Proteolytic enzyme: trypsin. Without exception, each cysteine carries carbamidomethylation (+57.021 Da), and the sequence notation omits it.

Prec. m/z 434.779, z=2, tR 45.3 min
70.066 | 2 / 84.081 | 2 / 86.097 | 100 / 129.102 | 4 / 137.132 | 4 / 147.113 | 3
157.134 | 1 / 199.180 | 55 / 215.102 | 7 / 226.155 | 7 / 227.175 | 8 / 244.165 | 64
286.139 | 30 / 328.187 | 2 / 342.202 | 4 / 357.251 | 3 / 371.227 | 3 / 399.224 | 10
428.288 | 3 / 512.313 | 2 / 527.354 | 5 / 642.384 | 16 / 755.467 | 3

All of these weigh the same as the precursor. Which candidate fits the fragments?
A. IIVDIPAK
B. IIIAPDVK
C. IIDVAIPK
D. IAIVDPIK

Candidate C: IIDVAIPK. Matching b and y ions: 5 for A, 4 for B, 10 for C and 4 for D.

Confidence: very high
Matched peaks:
70.066 imm(P)
84.081 imm(K-NH3)
86.097 imm(L/I)
129.102 y1-H2O
147.113 y1
199.180 a2
215.102 DV internal
226.155 y2-H2O
227.175 b2
244.165 y2
286.139 DVA internal
328.187 IDV internal
342.202 b3
357.251 y3
399.224 IDVA internal
428.288 y4
512.313 b5
527.354 y5
642.384 y6
755.467 y7